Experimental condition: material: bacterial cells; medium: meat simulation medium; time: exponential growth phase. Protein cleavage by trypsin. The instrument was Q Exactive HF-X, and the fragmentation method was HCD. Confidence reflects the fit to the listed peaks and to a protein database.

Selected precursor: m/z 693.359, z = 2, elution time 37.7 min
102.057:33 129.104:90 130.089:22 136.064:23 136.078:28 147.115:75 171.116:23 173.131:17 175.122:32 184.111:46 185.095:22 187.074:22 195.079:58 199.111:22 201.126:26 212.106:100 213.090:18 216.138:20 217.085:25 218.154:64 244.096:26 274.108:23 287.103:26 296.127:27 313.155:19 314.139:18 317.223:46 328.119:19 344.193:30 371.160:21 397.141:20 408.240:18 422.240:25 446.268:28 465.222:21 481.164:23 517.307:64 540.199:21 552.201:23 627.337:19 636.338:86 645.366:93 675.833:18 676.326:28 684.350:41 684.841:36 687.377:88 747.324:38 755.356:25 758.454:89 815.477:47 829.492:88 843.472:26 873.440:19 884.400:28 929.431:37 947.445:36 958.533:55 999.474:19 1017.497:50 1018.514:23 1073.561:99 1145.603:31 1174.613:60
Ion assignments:
147.115	y1
218.154	y2
317.223	y3
446.268	y4
517.307	y5
645.366	y6
758.454	y7
829.492	y8
958.533	y9
1073.561	y10
1174.613	y11
636.338	y12^2
212.106	b2
313.155	b3
129.104	y1-H2O
130.089	y1-NH3
201.126	y2-NH3
627.337	y12-H2O^2
195.079	b2-NH3
296.127	b3-NH3
540.199	b5-NH3
184.111	a2
684.350	precursor-H2O^2
684.841	precursor-NH3^2
171.116	int VA
199.111	int PT
217.085	int TD
314.139	int PTD
102.057	E immonium
Candidate: NPTDEAIQAEVAK
How sure: 99%
Modified residues: none
Molecular formula: C58H96N16O23
Theoretical neutral mass: 1384.6834 Da
Matched intensity: 60%
Backbone bonds with an ion: 12 of 12
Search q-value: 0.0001
Taxon: Brochothrix thermosphacta